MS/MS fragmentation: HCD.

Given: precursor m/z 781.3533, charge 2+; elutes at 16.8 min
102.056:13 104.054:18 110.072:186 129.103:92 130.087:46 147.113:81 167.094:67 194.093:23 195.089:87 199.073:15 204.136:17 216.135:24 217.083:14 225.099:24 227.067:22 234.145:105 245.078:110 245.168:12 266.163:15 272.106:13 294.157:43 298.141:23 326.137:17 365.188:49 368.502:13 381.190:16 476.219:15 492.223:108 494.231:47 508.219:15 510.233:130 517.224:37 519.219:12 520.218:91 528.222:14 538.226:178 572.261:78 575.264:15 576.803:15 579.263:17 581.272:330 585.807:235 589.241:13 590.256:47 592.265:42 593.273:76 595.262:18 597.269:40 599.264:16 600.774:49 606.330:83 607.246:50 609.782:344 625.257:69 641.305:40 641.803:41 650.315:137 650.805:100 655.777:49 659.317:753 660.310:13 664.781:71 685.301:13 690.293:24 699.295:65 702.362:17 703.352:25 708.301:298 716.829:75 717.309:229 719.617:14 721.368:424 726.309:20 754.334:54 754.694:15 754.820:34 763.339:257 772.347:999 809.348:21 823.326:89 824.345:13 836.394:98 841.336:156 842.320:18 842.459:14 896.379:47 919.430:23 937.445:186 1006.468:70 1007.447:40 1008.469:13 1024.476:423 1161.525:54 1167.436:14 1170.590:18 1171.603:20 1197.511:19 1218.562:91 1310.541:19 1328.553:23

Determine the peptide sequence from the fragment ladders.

The precursor m/z of 781.3533 at charge 2+ translates to a neutral mass of 1560.692 Da.

From a start of water plus a proton (19.018), the y ions read from the C-terminal end:
y1 147.113: +128.095 = K
y2 234.145: +87.032 = S
y3 365.188: +131.043 = M
y4 494.231: +129.043 = E
y6 721.368: +227.137 = possibly A + R, or L/I + N, or Q + V (order not shown)
y7 836.394: +115.026 = D
y8 937.445: +101.051 = T
y9 1024.476: +87.031 = S
y10 1161.525: +137.049 = H
y11 1218.562: +57.037 = G
Taking the last y ion from MH+ leaves 343.14 = residues not identified by this step

Series: b; read from: N-terminus; start: a proton (1.007):
b2 245.078: +244.071 = possibly D + E, or M(+15.99) + P (order not shown)
b(n) 538.226: +293.148 = possibly H + R (order not shown)
b(n) 625.257: +87.031 = S
b(n) 726.309: +101.052 = T
b(n) 841.336: +115.027 = D
b(n) 1197.511: +356.175 = residues not identified by this step
b(n) 1328.553: +131.042 = M
Beyond the last b ion, up to the whole peptide (MH+, less water): 215.14 = possibly K + S (order not shown)

b 245.078 plus y 1218.562 differs from the neutral mass plus two protons by 99.07 = V

What the steps support is [244.071 Da]VGHSTD[227.137 Da]EMSK; they leave the rest open.

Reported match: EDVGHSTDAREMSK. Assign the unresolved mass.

The gap of 244.071 is ED, calculated 244.070.
The gap of 227.137 is AR, calculated 227.138.
Peptide mass: 1560.684 Da (calculated).

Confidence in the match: 99%
Assignments: {"102.056": "a1", "104.054": "immonium M", "110.072": "immonium H", "129.103": "y1-H2O", "130.087": "y1-NH3", "147.113": "y1", "167.094": "int GH-CO", "195.089": "int GH", "216.135": "y2-H2O", "217.083": "a2", "225.099": "int HS", "227.067": "b2-H2O", "234.145": "y2", "245.078": "b2", "294.157": "int VGH", "326.137": "b3-H2O", "365.188": "y3", "381.190": "int VGHS", "476.219": "y4-H2O", "494.231": "y4", "510.233": "a5", "520.218": "b5-H2O", "538.226": "b5", "572.261": "y10-H2O++", "581.272": "y10++", "590.256": "b11-H2O++", "597.269": "a6", "599.264": "b11++", "600.774": "y11-H2O++", "607.246": "b6-H2O", "609.782": "y11++", "625.257": "b6", "650.315": "y12-H2O++", "650.805": "y12-NH3++", "655.777": "b12-H2O++", "659.317": "y12++", "664.781": "b12++", "699.295": "b13-H2O++", "703.352": "y6-H2O", "708.301": "b13++", "716.829": "y13++", "721.368": "y6", "726.309": "b7", "772.347": "precursor-H2O++", "823.326": "b8-H2O", "836.394": "y7", "841.336": "b8", "919.430": "y8-H2O", "937.445": "y8", "1006.468": "y9-H2O", "1007.447": "y9-NH3", "1024.476": "y9", "1161.525": "y10", "1197.511": "b11", "1218.562": "y11", "1310.541": "b12-H2O", "1328.553": "b12"}